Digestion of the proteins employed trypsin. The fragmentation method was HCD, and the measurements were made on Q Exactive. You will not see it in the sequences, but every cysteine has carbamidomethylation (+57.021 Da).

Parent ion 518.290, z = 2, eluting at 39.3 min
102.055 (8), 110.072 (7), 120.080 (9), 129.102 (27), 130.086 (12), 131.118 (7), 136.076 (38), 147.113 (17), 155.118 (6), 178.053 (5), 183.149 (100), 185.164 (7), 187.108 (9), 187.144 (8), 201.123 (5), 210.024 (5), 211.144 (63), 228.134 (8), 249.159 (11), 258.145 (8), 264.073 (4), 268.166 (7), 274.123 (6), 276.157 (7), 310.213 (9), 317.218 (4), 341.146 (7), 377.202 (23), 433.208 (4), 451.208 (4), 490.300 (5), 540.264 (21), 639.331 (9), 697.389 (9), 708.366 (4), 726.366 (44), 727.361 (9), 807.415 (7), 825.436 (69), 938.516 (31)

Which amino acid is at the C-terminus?
Lysine [K].

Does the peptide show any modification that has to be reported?
None to report.

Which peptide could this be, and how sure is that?
PLVSVYTEK
Conf.: very strong

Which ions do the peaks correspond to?
183.149: a(2)
825.436: y(7)
211.144: b(2)
726.366: y(6)
136.076: Imm-Y
938.516: y(8)
129.102: y(1)-H2O
377.202: y(3)
540.264: y(4)
147.113: y(1)
130.086: y(1)-NH3
187.108: internal-VS
310.213: b(3)
639.331: y(5)
102.055: Imm-E
258.145: y(2)-H2O
807.415: y(7)-H2O
276.157: y(2)
708.366: y(6)-H2O

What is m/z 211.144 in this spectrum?
m/z 211.144: b(2), the first 2 residues (PL), charge 1+.

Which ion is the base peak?
Assignment for m/z 183.149: a(2), i.e. the first 2 residues (PL), charge 1+, minus CO.

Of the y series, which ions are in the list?
y1, y2, y3, y4, y5, y6, y7 and y8.

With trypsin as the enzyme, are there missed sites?
It has none.